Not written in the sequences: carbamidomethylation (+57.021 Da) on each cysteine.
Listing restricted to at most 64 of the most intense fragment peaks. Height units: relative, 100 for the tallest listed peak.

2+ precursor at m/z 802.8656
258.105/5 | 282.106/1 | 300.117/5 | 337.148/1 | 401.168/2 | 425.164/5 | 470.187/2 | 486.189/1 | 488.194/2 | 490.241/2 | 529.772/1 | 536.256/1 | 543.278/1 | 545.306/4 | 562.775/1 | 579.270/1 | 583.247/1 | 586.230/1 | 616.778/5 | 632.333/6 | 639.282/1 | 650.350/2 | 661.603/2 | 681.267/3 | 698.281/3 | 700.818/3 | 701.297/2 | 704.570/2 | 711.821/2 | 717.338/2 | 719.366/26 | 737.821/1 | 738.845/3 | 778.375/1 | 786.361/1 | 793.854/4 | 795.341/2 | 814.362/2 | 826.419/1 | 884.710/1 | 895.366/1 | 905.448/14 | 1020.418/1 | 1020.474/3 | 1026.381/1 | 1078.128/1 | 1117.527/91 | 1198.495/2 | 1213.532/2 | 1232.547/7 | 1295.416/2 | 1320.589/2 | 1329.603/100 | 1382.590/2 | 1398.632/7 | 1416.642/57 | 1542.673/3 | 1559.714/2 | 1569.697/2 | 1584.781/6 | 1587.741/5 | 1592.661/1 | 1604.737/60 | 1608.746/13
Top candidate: STSPDPDWSSQLER (near certain)
Chemical formula: C67H101N19O27
Explained intensity: 70%
Bonds covered: 9 of 13
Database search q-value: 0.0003
Protein: Synaptopodin-2 (Synpo2, Q91YE8)
Location: 218-231
Neutral mass: 1603.717 Da
Peaks accounted for:
258.105/5 = b3-H2O | 282.106/1 = internal SPD-H2O | 300.117/5 = internal SPD | 337.148/1 = n/a | 401.168/2 = internal TSPD | 425.164/5 = internal PDPD | 470.187/2 = b5-H2O | 486.189/1 = n/a | 488.194/2 = b5 | 490.241/2 = n/a | 529.772/1 = n/a | 536.256/1 = n/a | 543.278/1 = n/a | 545.306/4 = y4 | 562.775/1 = n/a | 579.270/1 = n/a | 583.247/1 = n/a | 586.230/1 = n/a | 616.778/5 = y10++ | 632.333/6 = y5 | 639.282/1 = n/a | 650.350/2 = n/a | 661.603/2 = n/a | 681.267/3 = n/a | 698.281/3 = internal PDPDWS | 700.818/3 = n/a | 701.297/2 = n/a | 704.570/2 = n/a | 711.821/2 = n/a | 717.338/2 = n/a | 719.366/26 = y6 | 737.821/1 = n/a | 738.845/3 = n/a | 778.375/1 = n/a | 786.361/1 = n/a | 793.854/4 = parent-H2O++ | 795.341/2 = n/a | 814.362/2 = n/a | 826.419/1 = n/a | 884.710/1 = n/a | 895.366/1 = n/a | 905.448/14 = y7 | 1020.418/1 = n/a | 1020.474/3 = y8 | 1026.381/1 = n/a | 1078.128/1 = n/a | 1117.527/91 = y9 | 1198.495/2 = n/a | 1213.532/2 = n/a | 1232.547/7 = y10 | 1295.416/2 = n/a | 1320.589/2 = n/a | 1329.603/100 = y11 | 1382.590/2 = n/a | 1398.632/7 = y12-H2O | 1416.642/57 = y12 | 1542.673/3 = n/a | 1559.714/2 = n/a | 1569.697/2 = n/a | 1584.781/6 = n/a | 1587.741/5 = n/a | 1592.661/1 = n/a | 1604.737/60 = n/a | 1608.746/13 = n/a

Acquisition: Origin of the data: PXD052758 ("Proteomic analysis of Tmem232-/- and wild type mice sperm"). The specimen is from Mus musculus. Recorded for this sample: material: sperm from caudal epididymis; time: 8 weeks old; multiplexed genotypes: Tmem232 knockout and wild type. Digestion: trypsin. The data come from timsTOF Pro. These are deconvoluted peaks, so an ion of higher charge, the precursor included, can appear at its 1+ m/z.